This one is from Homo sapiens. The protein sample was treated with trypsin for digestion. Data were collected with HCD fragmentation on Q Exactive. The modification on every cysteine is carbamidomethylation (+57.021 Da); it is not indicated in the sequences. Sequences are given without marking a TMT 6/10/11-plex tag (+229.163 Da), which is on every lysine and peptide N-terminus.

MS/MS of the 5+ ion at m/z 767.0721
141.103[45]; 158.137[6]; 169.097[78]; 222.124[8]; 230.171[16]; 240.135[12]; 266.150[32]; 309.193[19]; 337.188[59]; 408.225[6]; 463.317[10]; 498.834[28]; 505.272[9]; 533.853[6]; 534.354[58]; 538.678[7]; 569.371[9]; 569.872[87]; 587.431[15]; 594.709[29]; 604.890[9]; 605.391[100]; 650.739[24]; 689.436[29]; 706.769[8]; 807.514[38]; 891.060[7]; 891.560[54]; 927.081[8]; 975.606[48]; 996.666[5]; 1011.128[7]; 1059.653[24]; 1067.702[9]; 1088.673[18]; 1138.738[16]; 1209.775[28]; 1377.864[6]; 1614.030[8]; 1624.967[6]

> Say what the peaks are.
1088.673 [y5], 1614.030 [y8 +PAK], 807.514 [y8 2+], 538.678 [y8 3+], 891.560 [y10 2+ +PA], 594.709 [y10 3+], 927.081 [y11 2+ +A], 975.606 [y12 2+ +P], 650.739 [y12 3+], 1011.128 [y13 2+ +A], 1059.653 [y14 2+ +P], 706.769 [y14 3+], 587.431 [b1 +K], 463.317 [b5 2+], 996.666 [b6 +A], 498.834 [b6 2+], 1067.702 [b7 +A], 534.354 [b7 2+], 1138.738 [b8 +A], 569.872 [b8 2+], 1209.775 [b9 +A], 605.391 [b9 2+], 1377.864 [b11 +PA], 689.436 [b11 2+], 141.103 [int. AP-CO], 169.097 [int. AP], 240.135 [int. AAP], 266.150 [int. PAP], 337.188 [int. APAP], 230.171 [whole tag]

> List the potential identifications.
KPVAAAAAAPAPAPAPAPAPAPAKPKEEK
Confidence: secure, 99%

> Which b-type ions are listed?
b1, b5, b6, b7, b8, b9 and b11.

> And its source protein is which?
Myosin light chain 1/3, skeletal muscle isoform (MYL1, P05976), residues 9 to 37.

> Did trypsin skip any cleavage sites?
The peptide has 1, after K26.

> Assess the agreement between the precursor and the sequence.
Theoretical m/z 767.0705; mass error +2.1 ppm.